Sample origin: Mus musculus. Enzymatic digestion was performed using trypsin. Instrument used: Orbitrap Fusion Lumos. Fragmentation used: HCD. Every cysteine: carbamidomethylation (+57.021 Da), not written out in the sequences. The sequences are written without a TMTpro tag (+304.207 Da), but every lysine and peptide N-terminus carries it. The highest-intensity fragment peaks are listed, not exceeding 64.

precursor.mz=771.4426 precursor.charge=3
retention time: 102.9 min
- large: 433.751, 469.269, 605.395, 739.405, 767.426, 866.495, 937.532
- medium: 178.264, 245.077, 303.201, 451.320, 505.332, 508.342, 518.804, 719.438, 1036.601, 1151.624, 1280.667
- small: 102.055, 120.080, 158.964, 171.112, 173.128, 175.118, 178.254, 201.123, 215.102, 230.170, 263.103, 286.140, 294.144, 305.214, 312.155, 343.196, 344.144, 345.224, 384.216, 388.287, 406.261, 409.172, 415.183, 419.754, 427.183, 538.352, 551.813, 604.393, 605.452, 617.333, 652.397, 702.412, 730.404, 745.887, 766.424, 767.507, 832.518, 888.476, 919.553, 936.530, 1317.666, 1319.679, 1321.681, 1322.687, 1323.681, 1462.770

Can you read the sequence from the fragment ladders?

Converting the precursor at m/z 771.4426 (3+) to neutral mass gives 2311.306 Da.

y series, read from the C-terminus, beginning at water plus a proton (19.018):
y1 451.320: +432.302 = K(+304.21)
y2 508.342: +57.022 = G
y3 605.395: +97.053 = P
y4 719.438: +114.043 = N
y5 832.518: +113.080 = L/I
y6 919.553: +87.035 = S
Going from the last y ion to the whole peptide (MH+): 1392.76 = a stretch of undetermined residues

Series: b; read from: N-terminus; start: a proton (1.007):
b1 406.261: +405.254 = T with the terminal +304.21
b2 505.332: +99.071 = V
b3 652.397: +147.065 = F
b4 767.426: +115.029 = D
b5 866.495: +99.069 = V
b6 937.532: +71.037 = A
b7 1036.601: +99.069 = V
b8 1151.624: +115.023 = D
b9 1280.667: +129.043 = E

Across the two ladders, b 1280.667 to the complement of y 919.553: 113.10 = L/I

For the matched peptide, TVFDVAVDELSLNPGK, the calculated mass is 2311.292 Da. The ladders do not distinguish L from I.

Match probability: 99%
Peak assignments: 605.40 y3 | 767.43 b4 | 937.53 b6 | 866.50 b5 | 719.44 y4 | 1036.60 b7 | 451.32 y1 | 508.34 y2 | 245.08 internal DE | 1151.62 b8 | 303.20 y3(2+) | 1280.67 b9 | 505.33 b2 | 286.14 internal DVA | 919.55 y6 | 305.21 whole tag | 652.40 b3 | 344.14 internal VDE | 215.10 internal DV | 201.12 internal LS | 1462.77 b11-H2O | 832.52 y5 | 406.26 b1 | 120.08 Imm-F | 173.13 internal LS-CO | 702.41 y4-NH3 | 263.10 internal FD | 171.11 internal VA | 102.06 Imm-E | 415.18 internal AVDE